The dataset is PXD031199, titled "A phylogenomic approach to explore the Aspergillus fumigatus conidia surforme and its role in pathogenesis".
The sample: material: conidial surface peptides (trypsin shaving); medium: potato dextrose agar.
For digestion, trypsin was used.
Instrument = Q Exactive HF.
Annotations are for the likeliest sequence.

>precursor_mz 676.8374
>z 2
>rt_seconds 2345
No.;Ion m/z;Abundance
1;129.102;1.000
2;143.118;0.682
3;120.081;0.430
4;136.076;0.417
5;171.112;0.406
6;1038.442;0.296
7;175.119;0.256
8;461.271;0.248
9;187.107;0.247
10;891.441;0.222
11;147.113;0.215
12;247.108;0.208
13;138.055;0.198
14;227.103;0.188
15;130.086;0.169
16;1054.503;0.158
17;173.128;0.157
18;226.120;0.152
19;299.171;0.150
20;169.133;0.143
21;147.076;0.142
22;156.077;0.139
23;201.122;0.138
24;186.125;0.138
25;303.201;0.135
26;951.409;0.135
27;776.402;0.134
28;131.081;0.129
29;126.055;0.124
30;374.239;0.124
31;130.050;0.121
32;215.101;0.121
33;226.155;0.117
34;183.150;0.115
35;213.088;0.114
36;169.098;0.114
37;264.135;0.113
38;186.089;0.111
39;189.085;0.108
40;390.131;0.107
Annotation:
mz,ion
147.113,y1
303.201,y3
374.239,y4
461.271,y5
891.441,y9
1054.503,y10
171.112,b2
299.171,b3
129.102,y1-H2O
130.086,y1-NH3
143.118,a2
136.076,immonium Y
Possible peptides:
  GLQYDVSESAGVK 0.99
Modified residues: none; Monoisotopic mass: 1351.6620 Da; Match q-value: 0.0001; Specificity: one end was not made by the enzyme; Order not fixed by the main ion series: G1-L2, D5-E8, G11-V12